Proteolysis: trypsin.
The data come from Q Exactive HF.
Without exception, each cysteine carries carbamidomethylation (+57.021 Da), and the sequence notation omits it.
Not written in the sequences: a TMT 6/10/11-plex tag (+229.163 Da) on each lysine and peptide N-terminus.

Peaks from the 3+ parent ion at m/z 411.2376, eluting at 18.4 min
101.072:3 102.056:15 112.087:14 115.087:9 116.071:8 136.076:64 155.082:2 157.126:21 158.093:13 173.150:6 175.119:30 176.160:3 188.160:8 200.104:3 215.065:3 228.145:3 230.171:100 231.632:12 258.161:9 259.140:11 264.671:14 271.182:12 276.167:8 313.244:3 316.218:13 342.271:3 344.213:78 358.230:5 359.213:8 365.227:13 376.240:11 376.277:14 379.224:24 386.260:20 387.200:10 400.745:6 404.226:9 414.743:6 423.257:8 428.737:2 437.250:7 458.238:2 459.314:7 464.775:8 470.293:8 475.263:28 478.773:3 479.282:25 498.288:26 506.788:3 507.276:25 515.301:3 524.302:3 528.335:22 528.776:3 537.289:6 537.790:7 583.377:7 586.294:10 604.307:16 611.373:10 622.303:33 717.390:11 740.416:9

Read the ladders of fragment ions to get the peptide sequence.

The precursor at m/z 411.2376 with charge 3+ has a neutral mass of 1230.691 Da.

For the y series, read from the C-terminus and start from water plus a proton (19.018):
y1 175.119: +156.101 = R
y2 276.167: +101.048 = T
y3 404.226: +128.059 = Q
y4 475.263: +71.037 = A
y5 604.307: +129.044 = E
y6 717.390: +113.083 = L/I
MH+ - last y ion: 514.31 = a mass that would fit E + R, or V + W, after taking off the terminal +229.16

Putting the steps together: (514.31 Da)LEAQTR. This is not a full sequence. Any L could be I.

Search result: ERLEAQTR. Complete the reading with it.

[TMT6plex]-ER weighs 514.307, for the gap of 514.31.
Whole peptide: calculated 1230.688 Da, measured 1230.691.

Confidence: 99%
Annotation:
101.07,imm. Q
102.06,imm. E
112.09,imm. R-NH3
158.09,y1-NH3
175.12,y1
230.17,intact tag
258.16,b2++
259.14,y2-NH3
276.17,y2
359.21,b1
379.22,b4++
387.20,y3-NH3
404.23,y3
414.74,b5++
428.74,y7-NH3++
437.25,y7++
458.24,y4-NH3
475.26,y4
478.77,b6++
498.29,b2-NH3
586.29,y5-H2O
604.31,y5
611.37,b3-NH3
717.39,y6
740.42,b4-NH3